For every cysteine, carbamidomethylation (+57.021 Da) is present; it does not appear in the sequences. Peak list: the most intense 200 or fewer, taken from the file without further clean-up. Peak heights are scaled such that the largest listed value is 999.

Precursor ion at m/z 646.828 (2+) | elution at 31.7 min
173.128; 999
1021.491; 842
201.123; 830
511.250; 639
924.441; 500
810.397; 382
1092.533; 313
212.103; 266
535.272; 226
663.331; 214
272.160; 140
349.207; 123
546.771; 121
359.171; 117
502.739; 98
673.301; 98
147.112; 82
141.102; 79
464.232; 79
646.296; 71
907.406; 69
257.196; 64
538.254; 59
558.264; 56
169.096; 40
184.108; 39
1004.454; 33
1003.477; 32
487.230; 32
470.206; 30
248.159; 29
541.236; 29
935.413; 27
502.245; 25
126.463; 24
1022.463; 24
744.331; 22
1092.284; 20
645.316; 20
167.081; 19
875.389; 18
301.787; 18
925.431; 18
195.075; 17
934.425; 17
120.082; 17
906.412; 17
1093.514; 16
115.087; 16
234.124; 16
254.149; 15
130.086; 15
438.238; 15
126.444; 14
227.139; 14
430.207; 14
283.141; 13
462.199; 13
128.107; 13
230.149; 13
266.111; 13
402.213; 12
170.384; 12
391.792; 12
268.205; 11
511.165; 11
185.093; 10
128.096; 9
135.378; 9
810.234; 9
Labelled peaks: y1 147.112; y2 248.159; y3 349.207; y4 464.232; y5 535.272; y6 663.331; y7 810.397; y8 924.441; y9 1021.491; y9²⁺ 511.250; y10 1092.533; y10²⁺ 546.771; b2 201.123; b3 272.160; y1-NH3 130.086; y2-H2O 230.149; y8-NH3 907.406; y9-H2O 1003.477; y9-H2O²⁺ 502.245; y9-NH3²⁺ 502.739; y10-NH3²⁺ 538.254; b3-H2O 254.149; a2 173.128; int AP-CO 141.102; int AP 169.096; int PN-CO 184.108; int PN 212.103; int APN 283.141; int PNF 359.171; int APNF 430.207; int FQAD 462.199; int PNFQ 487.230; int PNFQA 558.264; immonium F 120.082
Proposed peptide: SIAPNFQADTTK, 99%
Molecular formula: C56H89N15O20 | Monoisotopic mass: 1291.6408 Da | Explained intensity: 89% | Bond coverage: 10 of 11 | Protein: Thioredoxin domain-containing protein (SMACR_07435, A0A8S8ZLW2) | Organism: Sordaria macrospora | Observed mass: 1291.641 Da | Specificity: one end was not made by the enzyme | Residues the ladder does not order: S1-I2

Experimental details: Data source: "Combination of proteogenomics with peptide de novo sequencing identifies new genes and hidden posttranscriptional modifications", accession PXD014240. The analysed material came from Sordaria macrospora. Conditions of this sample: strain: R19027 (wild type); genotype: wild type; genome: PRJNA391581; material: mycelium; time: 7 days; medium: BMM liquid medium; method: trypsin digestion, pH 8. Protease for the digest: trypsin.